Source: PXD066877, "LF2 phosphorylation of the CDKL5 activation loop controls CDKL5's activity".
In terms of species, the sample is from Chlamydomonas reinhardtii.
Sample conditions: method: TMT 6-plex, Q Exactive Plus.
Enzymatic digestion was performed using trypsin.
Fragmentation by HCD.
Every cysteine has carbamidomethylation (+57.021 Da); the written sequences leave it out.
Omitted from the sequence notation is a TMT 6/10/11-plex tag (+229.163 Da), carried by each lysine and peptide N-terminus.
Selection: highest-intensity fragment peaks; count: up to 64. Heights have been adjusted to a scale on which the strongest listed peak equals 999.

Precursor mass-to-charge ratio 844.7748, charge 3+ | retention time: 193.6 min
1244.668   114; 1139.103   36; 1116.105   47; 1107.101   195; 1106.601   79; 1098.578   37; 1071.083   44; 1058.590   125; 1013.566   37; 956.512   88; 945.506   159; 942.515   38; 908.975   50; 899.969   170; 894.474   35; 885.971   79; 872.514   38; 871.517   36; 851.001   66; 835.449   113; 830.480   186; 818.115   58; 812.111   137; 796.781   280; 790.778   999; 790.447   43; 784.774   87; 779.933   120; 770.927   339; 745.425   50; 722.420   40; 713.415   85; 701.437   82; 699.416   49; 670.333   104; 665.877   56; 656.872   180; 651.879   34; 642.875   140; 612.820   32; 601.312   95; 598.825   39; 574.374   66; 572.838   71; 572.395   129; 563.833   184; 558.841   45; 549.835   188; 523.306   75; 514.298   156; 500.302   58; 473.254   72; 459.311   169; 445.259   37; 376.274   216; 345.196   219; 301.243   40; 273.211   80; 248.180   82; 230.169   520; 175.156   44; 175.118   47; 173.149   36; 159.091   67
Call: DQQS[+79.9663]KVWLDEELM[+15.9949]K
ID confidence: very high, 99%
Modified residues: phosphorylation on S4 and oxidation on M13
Bonds covered: 7 of 13
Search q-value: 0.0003
Neutral mass: 2531.303 Da
Order not fixed by the main ion series: S4-V6, W7-D9, E10-L12
Peak identities: 230.169 tag ion | 770.927 b9-H3PO4²⁺ | 345.196 b1 | 376.274 y1 | 830.480 y5-CH4SO | 563.833 b6-H3PO4²⁺ | 656.872 b7-H3PO4²⁺ | 899.969 b11-H3PO4²⁺ | 459.311 y2-CH4SO | 945.506 y6-CH4SO | 514.298 b5-H3PO4²⁺ | 812.111 precursor-H3PO4³⁺ | 572.395 y3-CH4SO | 1058.590 y7-CH4SO | 1244.668 y8-CH4SO | 835.449 b10-H3PO4²⁺ | 670.333 b4-H3PO4 | 601.312 b3 | 956.512 b12-H3PO4²⁺ | 713.415 b8-H3PO4²⁺ | 701.437 y4-CH4SO | 523.306 y2 | 473.254 b2 | 159.091 immonium W | 445.259 a2 | 894.474 y5 | 612.820 b6²⁺